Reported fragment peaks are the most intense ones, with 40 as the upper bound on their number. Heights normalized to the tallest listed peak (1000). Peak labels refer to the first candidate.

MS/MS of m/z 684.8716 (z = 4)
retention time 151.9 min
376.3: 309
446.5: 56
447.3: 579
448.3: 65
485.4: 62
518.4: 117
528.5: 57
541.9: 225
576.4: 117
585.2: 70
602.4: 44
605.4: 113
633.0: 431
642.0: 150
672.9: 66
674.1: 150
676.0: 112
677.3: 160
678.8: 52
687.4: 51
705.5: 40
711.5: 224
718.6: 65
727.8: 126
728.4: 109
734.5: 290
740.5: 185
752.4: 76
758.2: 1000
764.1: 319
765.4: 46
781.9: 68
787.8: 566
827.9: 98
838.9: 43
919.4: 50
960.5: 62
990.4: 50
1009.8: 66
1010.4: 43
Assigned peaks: 376.3 y1, 447.3 y2, 518.4 y3, 605.4 y4, 718.6 y5, 727.8 y11++, 827.9 y13++, 687.4 b5, 541.9 b9++, 642.0 b11++, 677.3 b12++, 734.5 b13++, 960.5 b16++, 633.0 b11-H2O++, 448.3 y2 isotope
Potential peptides:
  (+229.16)-ATDAVGPQLSLANC(+57.02)YEVLSAAK(+229.16) (prob. 90%)
Calculated monoisotopic mass: 2735.4570 Da
Error: +0.1 ppm
Share of listed intensity explained: 44%
Bonds covered: 11 of 21
From protein: Kelch repeat and BTB domain-containing protein 11 (KBTBD11, O94819)
Protein positions: 223-244

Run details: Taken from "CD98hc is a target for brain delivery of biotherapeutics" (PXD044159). Sampled organism(s): Homo sapiens. Protein cleavage by trypsin. The measurements used Orbitrap Fusion as the mass spectrometer and CID for fragmentation. The fragment scans are low resolution (about ±0.5 m/z).